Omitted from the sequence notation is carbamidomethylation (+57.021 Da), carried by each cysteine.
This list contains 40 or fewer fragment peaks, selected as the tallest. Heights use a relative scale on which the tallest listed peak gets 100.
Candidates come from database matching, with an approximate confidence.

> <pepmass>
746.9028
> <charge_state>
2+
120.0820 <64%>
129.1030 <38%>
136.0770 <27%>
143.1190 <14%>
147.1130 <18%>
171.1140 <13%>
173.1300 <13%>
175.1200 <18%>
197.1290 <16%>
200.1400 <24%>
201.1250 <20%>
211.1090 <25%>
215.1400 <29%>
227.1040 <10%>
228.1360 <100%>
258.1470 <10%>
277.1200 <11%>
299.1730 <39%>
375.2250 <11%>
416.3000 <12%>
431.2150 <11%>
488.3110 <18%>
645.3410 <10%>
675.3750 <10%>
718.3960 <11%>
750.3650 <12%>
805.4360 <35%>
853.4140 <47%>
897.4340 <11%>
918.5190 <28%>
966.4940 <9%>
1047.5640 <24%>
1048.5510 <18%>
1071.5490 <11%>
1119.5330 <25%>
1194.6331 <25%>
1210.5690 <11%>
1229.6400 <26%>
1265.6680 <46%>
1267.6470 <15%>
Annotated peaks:
y1 +K 147.1130
y3 +VE 375.2250
y4 +L 488.3110
y6 +TE 718.3960
y7 +S 805.4360
y8 +I 918.5190
y9 +E 1047.5640
y10 +F 1194.6331
y11 +A 1265.6680
b2 +VQ 228.1360
b3 +A 299.1730
y1-H2O 129.1030
y2-H2O 258.1470
b2-NH3 211.1090
a2 200.1400
IS-CO internal 173.1300
IS internal 201.1250
FE internal 277.1200
EIST internal 431.2150
imm(F) 120.0820
Best hit: VQAFEISTELVEK (0.99)
Molecular formula: C67H109N15O23 | Calculated monoisotopic mass: 1491.7821 Da | Matched intensity: 62% | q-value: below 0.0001 | Precursor neutral mass: 1491.791 Da | Order not fixed by the main ion series: V1-Q2, T8-E9, V11-E12

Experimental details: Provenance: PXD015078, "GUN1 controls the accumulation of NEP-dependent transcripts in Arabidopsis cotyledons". organism=Arabidopsis thaliana. The sample: strain: Col-0; genotype: wild type; material: seedlings (cotyledons); treatment: lincomycin; time: 6 days after sowing; extract: soluble protein fraction. The protein sample was treated with trypsin for digestion. The data come from Q Exactive.